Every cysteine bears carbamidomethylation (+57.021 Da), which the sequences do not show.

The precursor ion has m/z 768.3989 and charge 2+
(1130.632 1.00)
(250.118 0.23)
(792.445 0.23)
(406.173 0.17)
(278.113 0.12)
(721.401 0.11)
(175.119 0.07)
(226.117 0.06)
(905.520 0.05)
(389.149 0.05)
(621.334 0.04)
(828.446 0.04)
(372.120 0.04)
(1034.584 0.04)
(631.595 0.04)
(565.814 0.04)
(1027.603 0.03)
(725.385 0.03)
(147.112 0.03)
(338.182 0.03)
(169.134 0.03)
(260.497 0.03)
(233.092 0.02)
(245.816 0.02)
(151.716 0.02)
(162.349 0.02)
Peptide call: NYQPQIAAQALYR [99%]
Explained intensity: 84%; Taxon: Bdellovibrio bacteriovorus; Measured neutral mass: 1534.783 Da
Peak assignments: 175.119 y_1 +R; 338.182 y_2 +Y; 721.401 y_6; 792.445 y_7 +A; 905.520 y_8 +I; 1130.632 y_10 +PQ; 565.814 y_10++; 278.113 b_2 +NY; 406.173 b_3 +Q; 621.334 y_11-NH3++; 389.149 b_3-NH3; 250.118 a_2; 226.117 internal QP

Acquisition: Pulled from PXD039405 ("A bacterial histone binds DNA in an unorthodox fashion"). Sample conditions: organism: Bdellovibrio bacteriovorus; material: cells; extract: whole cell extract; method: Q Exactive, HCD, 120 min gradient. Proteins were digested with trypsin. Method used for fragmentation: HCD.